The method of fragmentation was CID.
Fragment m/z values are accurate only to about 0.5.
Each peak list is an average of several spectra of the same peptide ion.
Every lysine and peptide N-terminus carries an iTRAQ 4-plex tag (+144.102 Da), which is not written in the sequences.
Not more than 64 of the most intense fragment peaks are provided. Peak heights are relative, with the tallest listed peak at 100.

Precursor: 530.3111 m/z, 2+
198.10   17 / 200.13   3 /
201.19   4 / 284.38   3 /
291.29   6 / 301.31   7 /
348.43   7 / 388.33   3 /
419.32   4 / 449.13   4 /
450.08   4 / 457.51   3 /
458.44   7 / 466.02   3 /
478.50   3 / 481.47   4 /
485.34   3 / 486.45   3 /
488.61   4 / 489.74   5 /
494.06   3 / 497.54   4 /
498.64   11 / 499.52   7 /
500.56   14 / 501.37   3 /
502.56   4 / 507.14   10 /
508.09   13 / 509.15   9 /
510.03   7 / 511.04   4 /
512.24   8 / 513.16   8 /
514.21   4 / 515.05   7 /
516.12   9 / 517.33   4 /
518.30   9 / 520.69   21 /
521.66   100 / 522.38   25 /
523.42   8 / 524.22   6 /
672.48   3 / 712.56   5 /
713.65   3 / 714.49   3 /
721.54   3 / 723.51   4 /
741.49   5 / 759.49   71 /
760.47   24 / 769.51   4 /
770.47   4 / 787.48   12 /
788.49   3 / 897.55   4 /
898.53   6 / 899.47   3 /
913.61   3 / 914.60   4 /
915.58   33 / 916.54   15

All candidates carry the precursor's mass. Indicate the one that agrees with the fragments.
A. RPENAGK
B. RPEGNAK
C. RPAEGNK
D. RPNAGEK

Option A.

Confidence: probable
Peak labels:
291.29 y1
301.31 b1
348.43 y2
419.32 y3
521.66 p-H2O(2+)
712.56 b5
713.65 b5 isotope
759.49 y6
760.47 y6 isotope
769.51 b6